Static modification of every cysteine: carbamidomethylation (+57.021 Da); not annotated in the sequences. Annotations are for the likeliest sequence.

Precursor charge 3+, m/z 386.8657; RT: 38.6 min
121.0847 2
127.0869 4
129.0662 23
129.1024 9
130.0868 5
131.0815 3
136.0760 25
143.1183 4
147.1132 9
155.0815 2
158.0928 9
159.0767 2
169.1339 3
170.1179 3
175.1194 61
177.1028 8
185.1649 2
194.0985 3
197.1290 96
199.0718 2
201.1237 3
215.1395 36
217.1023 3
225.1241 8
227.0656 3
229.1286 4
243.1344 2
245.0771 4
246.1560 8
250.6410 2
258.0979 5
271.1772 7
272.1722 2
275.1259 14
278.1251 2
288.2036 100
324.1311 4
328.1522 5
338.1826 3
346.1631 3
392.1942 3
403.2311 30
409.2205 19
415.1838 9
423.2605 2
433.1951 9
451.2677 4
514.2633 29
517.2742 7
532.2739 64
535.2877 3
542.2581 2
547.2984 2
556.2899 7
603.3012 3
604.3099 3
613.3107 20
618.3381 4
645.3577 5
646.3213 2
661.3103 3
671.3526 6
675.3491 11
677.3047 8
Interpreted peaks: y1 +R at 175.1194, y2 +A at 246.1560, y3 +Y at 409.2205, y4 +F at 556.2899, y5 +G at 613.3107, b2 +HH at 275.1259, b3 +A at 346.1631, b4 +S at 433.1951, b4²⁺ at 217.1023, b6 +IG at 603.3012, y1-NH3 at 158.0928, y2-NH3 at 229.1286, y3-NH3 at 392.1942, b3-H2O at 328.1522, b4-H2O at 415.1838, imm. Y at 136.0760
Peptide: HHASIGFYAR (0.99)
Modifications: none
Molecular formula: C53H75N17O13
Calculated monoisotopic mass: 1157.5730 Da
Error: +1.9 ppm
Share of listed intensity explained: 27%
Bond coverage: 8 of 9
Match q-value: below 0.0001
Precursor neutral mass: 1157.575 Da
Stretches of unproven order: none

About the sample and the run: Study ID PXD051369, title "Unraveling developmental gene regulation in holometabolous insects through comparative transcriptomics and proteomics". Derived from Bombyx mori. Sample conditions: material: whole animal; time: pupa, day 3 post-pupation; stage: pupa. The digesting enzyme was trypsin. Data were collected with HCD fragmentation on Orbitrap Exploris 480.